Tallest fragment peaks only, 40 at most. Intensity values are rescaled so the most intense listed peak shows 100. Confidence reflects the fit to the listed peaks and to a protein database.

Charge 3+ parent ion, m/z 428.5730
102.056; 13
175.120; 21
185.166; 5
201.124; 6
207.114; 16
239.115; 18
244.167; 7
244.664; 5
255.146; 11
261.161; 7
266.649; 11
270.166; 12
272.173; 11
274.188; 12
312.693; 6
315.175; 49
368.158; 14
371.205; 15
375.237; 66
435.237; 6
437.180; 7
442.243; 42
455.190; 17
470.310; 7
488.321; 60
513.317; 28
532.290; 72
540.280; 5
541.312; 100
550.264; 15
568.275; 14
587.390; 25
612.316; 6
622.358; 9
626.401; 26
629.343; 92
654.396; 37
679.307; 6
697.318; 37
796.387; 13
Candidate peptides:
- THESLEVLTVR, probability 99%
Mods: none | Precursor mass error: +7.0 ppm | Intensity explained: 38% | Cleavages seen: 9 of 10 | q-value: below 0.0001 | Precursor neutral mass: 1282.697 Da | Order not fixed by the main ion series: T1-H2
Annotated peaks: y1 175.120 | y2 274.188 | y3 375.237 | y4 488.321 | y4 2+ 244.664 | y5 587.390 | b2 239.115 | b3 368.158 | b4 455.190 | b5 568.275 | b6 697.318 | b7 796.387 | y4-H2O 470.310 | b4-H2O 437.180 | b5-H2O 550.264 | b6-H2O 679.307 | a5 540.280 | imm(E) 102.056

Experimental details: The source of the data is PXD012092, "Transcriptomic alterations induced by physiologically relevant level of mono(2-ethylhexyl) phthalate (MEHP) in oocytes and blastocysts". The sample was taken from Bos taurus. Conditions of this sample: material: in vitro matured oocytes (pool of 200). Enzyme: trypsin. The instrument used was Q Exactive.